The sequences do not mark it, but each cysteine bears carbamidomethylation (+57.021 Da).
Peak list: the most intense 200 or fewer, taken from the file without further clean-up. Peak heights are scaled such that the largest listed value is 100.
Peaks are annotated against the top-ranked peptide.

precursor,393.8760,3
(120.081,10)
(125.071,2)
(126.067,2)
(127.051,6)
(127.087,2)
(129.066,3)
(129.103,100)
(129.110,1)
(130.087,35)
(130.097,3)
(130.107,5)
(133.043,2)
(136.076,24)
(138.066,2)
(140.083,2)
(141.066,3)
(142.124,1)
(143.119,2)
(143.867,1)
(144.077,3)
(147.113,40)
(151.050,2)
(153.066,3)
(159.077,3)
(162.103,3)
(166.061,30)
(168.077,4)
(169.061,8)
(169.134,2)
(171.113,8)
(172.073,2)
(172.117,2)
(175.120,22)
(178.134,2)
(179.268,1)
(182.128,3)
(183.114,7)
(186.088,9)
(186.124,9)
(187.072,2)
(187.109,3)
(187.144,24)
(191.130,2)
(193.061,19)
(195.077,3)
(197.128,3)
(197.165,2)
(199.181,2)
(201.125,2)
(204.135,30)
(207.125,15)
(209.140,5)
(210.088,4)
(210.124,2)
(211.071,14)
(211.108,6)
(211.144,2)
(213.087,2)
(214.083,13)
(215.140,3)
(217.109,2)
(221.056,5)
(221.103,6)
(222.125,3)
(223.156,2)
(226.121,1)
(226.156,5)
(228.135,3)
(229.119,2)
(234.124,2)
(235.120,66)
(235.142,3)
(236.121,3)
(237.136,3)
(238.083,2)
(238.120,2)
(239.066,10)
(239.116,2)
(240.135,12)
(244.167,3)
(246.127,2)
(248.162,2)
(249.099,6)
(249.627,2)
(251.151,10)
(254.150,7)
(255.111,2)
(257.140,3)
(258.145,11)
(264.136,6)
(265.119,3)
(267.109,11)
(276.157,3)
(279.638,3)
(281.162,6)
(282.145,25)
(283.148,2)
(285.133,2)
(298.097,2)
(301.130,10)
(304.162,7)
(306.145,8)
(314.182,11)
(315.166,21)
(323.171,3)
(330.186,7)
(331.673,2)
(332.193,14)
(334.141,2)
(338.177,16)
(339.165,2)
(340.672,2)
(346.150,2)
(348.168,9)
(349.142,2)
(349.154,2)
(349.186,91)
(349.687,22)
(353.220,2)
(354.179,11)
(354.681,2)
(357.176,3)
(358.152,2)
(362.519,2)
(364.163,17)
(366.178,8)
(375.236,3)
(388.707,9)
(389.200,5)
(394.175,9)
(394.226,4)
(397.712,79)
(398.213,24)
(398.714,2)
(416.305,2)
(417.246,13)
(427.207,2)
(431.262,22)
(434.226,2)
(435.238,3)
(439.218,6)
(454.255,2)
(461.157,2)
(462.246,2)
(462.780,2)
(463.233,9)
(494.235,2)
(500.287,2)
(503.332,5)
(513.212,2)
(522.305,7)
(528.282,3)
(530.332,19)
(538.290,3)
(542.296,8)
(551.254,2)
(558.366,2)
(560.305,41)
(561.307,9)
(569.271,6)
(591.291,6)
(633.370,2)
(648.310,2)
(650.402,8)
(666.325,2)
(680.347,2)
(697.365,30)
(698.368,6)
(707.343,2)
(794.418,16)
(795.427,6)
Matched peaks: y1-H2O at 129.10 | y6++ at 349.19 | y7++ at 397.71 | y5 at 560.31 | y1 at 147.11 | y1-NH3 at 130.09 | y2 at 204.14 | y6 at 697.37 | y7++ M+1 at 398.21 | y4 at 431.26 | y6++ M+1 at 349.69 | y3-NH3 at 315.17 | PHE internal at 364.16 | y7 at 794.42 | y3 at 332.19 | y3-H2O at 314.18 | y2-H2O at 186.12 | y7-H2O++ at 388.71 | y5 M+1 at 561.31 | PHEV internal at 463.23 | y5-H2O at 542.30 | b7-H2O++ at 366.18 | PHEVQ internal at 591.29 | y6 M+1 at 698.37 | y7 M+1 at 795.43 | y7-NH3++ at 389.20 | a2 at 144.08 | EVQ internal at 357.18 | y2-NH3 at 187.11 | y8++ at 454.26 | b3-H2O at 255.11 | y7++ M+2 at 398.71 | y6-NH3++ at 340.67 | b2 at 172.07 | PHEVQG internal at 648.31 | HEVQ internal at 494.24 | EVQ-H2O internal at 339.17 | PHE-H2O internal at 346.15
Candidate sequences:
* NGTIPHEVQGK, probability 0.99
Modifications: none | Calculated monoisotopic mass: 1178.6044 Da | Precursor mass error: +1.5 ppm | Cleavages seen: 9 of 10 | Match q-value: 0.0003 | Protein's organism: Treponema denticola | Neutral mass: 1178.606 Da | Residues the ladder does not order: N1-G2

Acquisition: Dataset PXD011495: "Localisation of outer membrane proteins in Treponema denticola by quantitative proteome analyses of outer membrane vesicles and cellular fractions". The specimen is from Treponema denticola ATCC 35405. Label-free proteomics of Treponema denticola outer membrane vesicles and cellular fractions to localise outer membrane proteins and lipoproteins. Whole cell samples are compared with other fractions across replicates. Recorded for this sample: strain: ATCC 35405. The digestion used trypsin. Measured on Q Exactive (HCD).